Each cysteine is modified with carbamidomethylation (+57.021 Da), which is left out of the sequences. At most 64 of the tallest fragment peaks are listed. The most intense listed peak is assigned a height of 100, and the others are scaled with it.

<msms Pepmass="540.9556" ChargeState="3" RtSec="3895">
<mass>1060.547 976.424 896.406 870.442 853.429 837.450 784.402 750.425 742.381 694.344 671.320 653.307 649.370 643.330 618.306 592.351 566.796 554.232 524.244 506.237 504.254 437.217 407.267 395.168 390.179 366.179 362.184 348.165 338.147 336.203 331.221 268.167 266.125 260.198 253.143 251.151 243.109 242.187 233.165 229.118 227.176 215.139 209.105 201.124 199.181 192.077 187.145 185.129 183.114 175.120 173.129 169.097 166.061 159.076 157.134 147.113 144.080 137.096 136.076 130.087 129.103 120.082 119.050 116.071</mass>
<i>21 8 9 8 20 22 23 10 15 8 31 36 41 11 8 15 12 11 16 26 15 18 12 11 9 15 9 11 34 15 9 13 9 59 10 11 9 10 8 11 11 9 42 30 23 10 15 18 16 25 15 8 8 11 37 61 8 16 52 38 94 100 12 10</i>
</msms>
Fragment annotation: y1 +K (147.113); y2 +L (260.198); y3 +F (407.267); y5^2+ +GA (268.167); y6 +G (592.351); y7 +G (649.370); y8 +T (750.425); y9 +S (837.450); b2 +AH (209.105); b3 +E (338.147); b4 +V (437.217); b5 +S (524.244); b6 +F (671.320); b7 +I (784.402); y1-H2O (129.103); y1-NH3 (130.087); y2-H2O (242.187); b5-H2O (506.237); b6-H2O (653.307); b8-H2O (853.429); int(TG) (159.076); int(IS-CO) (173.129); int(IS-H2O) (183.114); int(IS) (201.124); int(EV) (229.118); int(GGGA) (243.109); int(HEV) (366.179); immonium F (120.082)
Potential peptides:
1) AHEVSFISTGGGAFLK	99%
Theoretical neutral mass: 1619.8308 Da
Mass error: +8.8 ppm
Intensity explained: 63%
Cleavages seen: 13 of 15
Taxon: Kuenenia stuttgartiensis

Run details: Organisms in this study: Candidatus Kuenenia stuttgartensis and Candidatus Brocadia sapporoensis. The study characterises the surface-layer protein glycosylation of anammox bacteria, mainly Ca. Kuenenia stuttgartiensis, using a new untargeted glycoproteomics approach that bins glycan masses from high-resolution shotgun proteomics data. Enrichment culture biomass and a gel-isolated putative surface-layer protein of Ca. Brocadia sapporoensis were analysed. Conditions of this sample: material: enrichment culture biomass. Proteins were digested with trypsin. Fragmentation by HCD; spectra measured on Q Exactive.